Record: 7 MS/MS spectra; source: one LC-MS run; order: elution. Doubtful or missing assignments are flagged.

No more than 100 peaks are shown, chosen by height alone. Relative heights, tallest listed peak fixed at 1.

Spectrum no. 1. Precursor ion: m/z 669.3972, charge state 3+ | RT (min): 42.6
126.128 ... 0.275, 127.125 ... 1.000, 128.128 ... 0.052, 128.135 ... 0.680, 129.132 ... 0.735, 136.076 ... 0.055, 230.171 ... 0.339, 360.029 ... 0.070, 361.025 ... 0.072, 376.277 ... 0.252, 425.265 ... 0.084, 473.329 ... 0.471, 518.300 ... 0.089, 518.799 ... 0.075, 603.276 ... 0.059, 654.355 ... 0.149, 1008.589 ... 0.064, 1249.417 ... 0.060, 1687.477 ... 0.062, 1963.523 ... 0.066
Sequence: (+229.16)-FK(+229.16)DADGTNLLPK(+229.16) (fairly high)
Modifications: a TMT 6/10/11-plex tag on the N-terminus, a TMT 6/10/11-plex tag on K2 and a TMT 6/10/11-plex tag on K12 | Bonds covered: 5 of 11 | From protein: 6-phosphogluconate dehydrogenase, decarboxylating (pgd, F1Q883)
What each peak is:
126.128 → reporter ion
127.125 → reporter ion
128.128 → reporter ion
128.135 → reporter ion
129.132 → reporter ion
230.171 → tag ion
376.277 → y1+
425.265 → b3++
473.329 → y2+
518.300 → b5++
518.799 → b5++ 13C
654.355 → b8++

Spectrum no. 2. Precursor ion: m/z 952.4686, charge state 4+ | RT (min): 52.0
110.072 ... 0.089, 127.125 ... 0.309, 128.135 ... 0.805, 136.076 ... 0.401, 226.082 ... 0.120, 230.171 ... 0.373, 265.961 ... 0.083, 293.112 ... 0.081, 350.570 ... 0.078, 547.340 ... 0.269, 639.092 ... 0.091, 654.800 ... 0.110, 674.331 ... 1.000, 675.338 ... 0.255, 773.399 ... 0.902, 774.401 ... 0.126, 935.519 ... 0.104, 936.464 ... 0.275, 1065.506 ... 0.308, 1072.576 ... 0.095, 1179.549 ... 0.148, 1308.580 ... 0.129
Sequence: (+229.16)-SGNADVYENEIPGGQYTNLHFQAHSMGLGNK(+229.16) (fairly high)
Modifications: a TMT 6/10/11-plex tag on the N-terminus and a TMT 6/10/11-plex tag on K31 | Bonds covered: 9 of 30
What each peak is:
110.072 → immonium H
127.125 → reporter ion
128.135 → reporter ion
136.076 → immonium Y
230.171 → tag ion
293.112 → int. YE
547.340 → y3+
674.331 → b5+
675.338 → b5+ 13C
773.399 → b6+
774.401 → b6+ 13C
935.519 → y7+
936.464 → b7+
1065.506 → b8+
1072.576 → y8+
1179.549 → b9+
1308.580 → b10+

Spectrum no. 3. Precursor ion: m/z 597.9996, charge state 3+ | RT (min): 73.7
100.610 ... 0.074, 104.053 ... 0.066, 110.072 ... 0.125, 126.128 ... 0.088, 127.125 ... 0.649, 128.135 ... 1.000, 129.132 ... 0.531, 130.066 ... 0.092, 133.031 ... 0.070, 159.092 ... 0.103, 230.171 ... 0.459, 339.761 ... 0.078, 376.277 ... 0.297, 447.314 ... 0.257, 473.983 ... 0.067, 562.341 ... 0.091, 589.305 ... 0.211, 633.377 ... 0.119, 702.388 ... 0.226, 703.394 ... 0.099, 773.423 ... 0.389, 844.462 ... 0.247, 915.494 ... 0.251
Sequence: (+229.16)-TEEIAAAMIADAK(+229.16) (high)
Modifications: a TMT 6/10/11-plex tag on the N-terminus and a TMT 6/10/11-plex tag on K13 | Bonds covered: 9 of 12 | From protein: Alanine--tRNA ligase (aars1, Q1LVL3)
What each peak is:
104.053 → immonium M
126.128 → reporter ion
127.125 → reporter ion
128.135 → reporter ion
129.132 → reporter ion
230.171 → tag ion
376.277 → y1+
447.314 → y2+
562.341 → y3+
589.305 → b3+
633.377 → y4+
702.388 → b4+
703.394 → b4+ 13C
773.423 → b5+
844.462 → b6+
915.494 → b7+

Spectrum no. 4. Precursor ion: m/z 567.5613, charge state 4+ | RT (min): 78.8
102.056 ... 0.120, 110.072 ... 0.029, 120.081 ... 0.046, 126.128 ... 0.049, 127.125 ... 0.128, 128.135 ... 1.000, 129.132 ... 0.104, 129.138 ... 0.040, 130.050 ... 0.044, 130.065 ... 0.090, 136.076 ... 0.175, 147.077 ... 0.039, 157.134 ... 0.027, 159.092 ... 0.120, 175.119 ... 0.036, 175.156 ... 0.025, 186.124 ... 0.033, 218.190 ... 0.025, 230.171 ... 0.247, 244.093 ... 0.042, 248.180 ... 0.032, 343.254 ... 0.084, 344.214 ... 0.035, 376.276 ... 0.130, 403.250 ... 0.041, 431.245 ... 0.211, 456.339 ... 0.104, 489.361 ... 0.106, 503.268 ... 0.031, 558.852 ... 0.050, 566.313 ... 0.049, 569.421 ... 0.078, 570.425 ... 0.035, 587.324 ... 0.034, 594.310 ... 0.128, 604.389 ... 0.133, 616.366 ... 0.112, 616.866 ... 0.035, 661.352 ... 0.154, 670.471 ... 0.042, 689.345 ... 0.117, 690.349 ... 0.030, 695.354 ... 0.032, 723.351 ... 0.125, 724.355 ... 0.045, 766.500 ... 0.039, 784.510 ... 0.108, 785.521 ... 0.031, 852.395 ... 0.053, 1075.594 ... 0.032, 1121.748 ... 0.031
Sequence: (+229.16)-NSYEEALDQLETLK(+229.16)R (low); (+229.16)-NSYEEALDQLETIK(+229.16)R (low)
Mass alone cannot separate the I and L versions.
What each peak is, taking the likeliest candidate:
102.056 → immonium E
126.128 → reporter ion
127.125 → reporter ion
128.135 → reporter ion
129.132 → reporter ion
129.138 → reporter ion
136.076 → immonium Y
175.119 → y1+
230.171 → tag ion
344.214 → b1+
403.250 → a2+
431.245 → b2+
558.852 → y7++
594.310 → b3+
616.366 → y8++
616.866 → y8++ 13C
695.354 → a4+
723.351 → b4+
724.355 → b4+ 13C
852.395 → b5+
Probable co-eluting peptide: (+229.16)-LILTNVNVDLK(+229.16)/3 at m/z 567.36, with y1+ 376.276, b2+ 456.339, y2+ 489.361, b3+ 569.421, y3+ 604.389, b4+ 670.471, b5+ 784.510

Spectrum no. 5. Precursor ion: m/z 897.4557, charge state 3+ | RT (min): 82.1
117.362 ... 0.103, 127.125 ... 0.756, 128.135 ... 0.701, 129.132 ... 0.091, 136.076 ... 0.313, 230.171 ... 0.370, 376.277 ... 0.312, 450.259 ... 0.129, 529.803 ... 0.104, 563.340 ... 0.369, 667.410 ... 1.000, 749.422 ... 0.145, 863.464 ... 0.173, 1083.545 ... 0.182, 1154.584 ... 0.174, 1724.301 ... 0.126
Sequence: (+229.16)-GYIWNYGAIPQTWEDPGHK(+229.16) (fairly high)
Modifications: a TMT 6/10/11-plex tag on the N-terminus and a TMT 6/10/11-plex tag on K19 | Bonds covered: 8 of 18 | From protein: inorganic diphosphatase (ppa1b, Q568N9)
What each peak is:
127.125 → reporter ion
128.135 → reporter ion
129.132 → reporter ion
136.076 → immonium Y
230.171 → tag ion
376.277 → y1+
450.259 → b2+
563.340 → b3+
667.410 → y4+
749.422 → b4+
863.464 → b5+
1083.545 → b7+
1154.584 → b8+

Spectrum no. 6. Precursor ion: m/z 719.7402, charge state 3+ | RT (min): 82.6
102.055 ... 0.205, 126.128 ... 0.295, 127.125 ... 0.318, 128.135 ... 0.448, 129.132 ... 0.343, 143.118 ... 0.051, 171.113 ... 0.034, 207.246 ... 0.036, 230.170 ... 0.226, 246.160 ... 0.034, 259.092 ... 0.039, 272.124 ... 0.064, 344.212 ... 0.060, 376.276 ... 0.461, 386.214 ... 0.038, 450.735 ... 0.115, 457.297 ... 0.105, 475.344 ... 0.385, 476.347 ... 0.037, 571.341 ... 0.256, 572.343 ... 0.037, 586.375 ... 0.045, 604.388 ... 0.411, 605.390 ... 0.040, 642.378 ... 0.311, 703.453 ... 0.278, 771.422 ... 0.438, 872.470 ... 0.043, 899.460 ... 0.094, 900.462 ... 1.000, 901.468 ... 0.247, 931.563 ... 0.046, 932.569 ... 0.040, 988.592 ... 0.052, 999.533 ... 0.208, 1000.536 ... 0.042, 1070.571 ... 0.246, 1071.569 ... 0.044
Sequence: (+229.16)-NINAEEVAVGDLVEVK(+229.16) (high)
Modifications: a TMT 6/10/11-plex tag on the N-terminus and a TMT 6/10/11-plex tag on K16 | Bonds covered: 14 of 15 | From protein: Sodium/potassium-transporting ATPase subunit alpha (atp1a1a.1, Q9DGL6)
What each peak is:
102.055 → immonium E
126.128 → reporter ion
127.125 → reporter ion
128.135 → reporter ion
129.132 → reporter ion
143.118 → int. VA-CO
171.113 → int. VA
230.170 → tag ion
259.092 → int. EE
272.124 → int. VGD
344.212 → b1+
376.276 → y1+
457.297 → b2+
475.344 → y2+
476.347 → y2+ 13C
571.341 → b3+
572.343 → b3+ 13C
586.375 → y3-H2O+
604.388 → y3+
605.390 → y3+ 13C
642.378 → b4+
703.453 → y4+
771.422 → b5+
872.470 → a6+
900.462 → b6+
901.468 → b6+ 13C
931.563 → y6+
932.569 → y6+ 13C
988.592 → y7+
999.533 → b7+
1000.536 → b7+ 13C
1070.571 → b8+
1071.569 → b8+ 13C

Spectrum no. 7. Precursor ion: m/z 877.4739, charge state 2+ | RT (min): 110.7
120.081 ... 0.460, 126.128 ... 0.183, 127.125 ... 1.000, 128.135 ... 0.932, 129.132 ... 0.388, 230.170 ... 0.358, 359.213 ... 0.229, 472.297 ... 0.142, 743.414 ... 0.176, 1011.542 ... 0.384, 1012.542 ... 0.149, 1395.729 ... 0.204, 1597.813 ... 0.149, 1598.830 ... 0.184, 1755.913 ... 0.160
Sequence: (+229.16)-EIVGDFFFNLPAR (fairly high)
Modifications: a TMT 6/10/11-plex tag on the N-terminus | Bonds covered: 3 of 12 | From protein: Uncharacterized protein ces2b (ces2b, A0A8M9PZ17)
What each peak is:
120.081 → immonium F
126.128 → reporter ion
127.125 → reporter ion
128.135 → reporter ion
129.132 → reporter ion
230.170 → tag ion
359.213 → b1+
472.297 → b2+
743.414 → b5+
1011.542 → y8+
1012.542 → y8+ 13C
1395.729 → y12+

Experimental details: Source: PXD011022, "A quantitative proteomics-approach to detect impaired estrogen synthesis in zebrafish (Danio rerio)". Organism: Danio rerio. Cleavage enzyme: trypsin. Instrument for these spectra: Q Exactive.